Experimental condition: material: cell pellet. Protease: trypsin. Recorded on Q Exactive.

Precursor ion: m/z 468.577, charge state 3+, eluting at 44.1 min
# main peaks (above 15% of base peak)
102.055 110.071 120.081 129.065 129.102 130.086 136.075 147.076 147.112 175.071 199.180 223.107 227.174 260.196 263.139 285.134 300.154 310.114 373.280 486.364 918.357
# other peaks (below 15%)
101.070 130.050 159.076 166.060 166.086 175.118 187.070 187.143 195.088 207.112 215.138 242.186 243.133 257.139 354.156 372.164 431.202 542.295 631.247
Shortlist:
1) GIEEGAC(cam)NSILIK - fairly high
Modified residues: carbamidomethylation on C7
Chemical formula: C59H102N16O21S
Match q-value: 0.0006
Stretches of unproven order: G1-E3, E4-S9
Annotation:
147.112: y1
260.196: y2
373.280: y3
187.143: y3²⁺
486.364: y4
300.154: b3
918.357: b9
129.102: y1-H2O
130.086: y1-NH3
242.186: y2-H2O
102.055: imm. E